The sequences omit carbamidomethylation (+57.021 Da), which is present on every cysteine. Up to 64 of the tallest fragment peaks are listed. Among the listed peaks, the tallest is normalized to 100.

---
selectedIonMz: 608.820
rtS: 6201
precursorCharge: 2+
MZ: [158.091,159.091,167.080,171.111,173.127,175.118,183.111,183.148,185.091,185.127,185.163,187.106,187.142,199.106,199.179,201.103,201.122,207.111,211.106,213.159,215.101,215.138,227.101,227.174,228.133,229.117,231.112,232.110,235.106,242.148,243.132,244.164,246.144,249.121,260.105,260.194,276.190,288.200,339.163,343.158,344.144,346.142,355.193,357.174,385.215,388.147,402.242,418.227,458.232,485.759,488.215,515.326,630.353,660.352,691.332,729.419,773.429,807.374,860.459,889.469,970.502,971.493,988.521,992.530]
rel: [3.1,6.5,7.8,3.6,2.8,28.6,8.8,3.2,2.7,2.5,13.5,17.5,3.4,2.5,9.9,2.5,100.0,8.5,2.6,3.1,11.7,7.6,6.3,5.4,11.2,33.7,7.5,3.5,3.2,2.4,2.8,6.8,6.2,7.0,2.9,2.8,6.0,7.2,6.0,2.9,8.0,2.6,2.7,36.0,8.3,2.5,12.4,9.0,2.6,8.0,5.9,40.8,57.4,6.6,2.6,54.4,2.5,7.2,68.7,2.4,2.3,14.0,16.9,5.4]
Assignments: 175.118 y1; 288.200 y2; 402.242 y3; 515.326 y4; 630.353 y5; 729.419 y6; 860.459 y7; 988.521 y8; 229.117 b2; 357.174 b3; 488.215 b4; 158.091 y1-NH3; 385.215 y3-NH3; 970.502 y8-H2O; 971.493 y8-NH3; 485.759 y8-H2O 2+; 211.106 b2-H2O; 339.163 b3-H2O; 201.122 a2; 187.106 VD-CO internal; 215.101 VD internal; 228.133 IN internal; 232.110 QM-CO internal; 242.148 LQ internal; 260.105 QM internal; 343.158 DIN internal; 346.142 MVD internal
Best match: DLQMVDINLR (99%)
Elemental formula: C51H89N15O17S
Monoisotopic mass: 1215.6282 Da
Cleavages seen: 8 of 9
Order not shown by the fragments: D1-L2

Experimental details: Digest: trypsin. Which instrument and fragmentation? Q Exactive and HCD.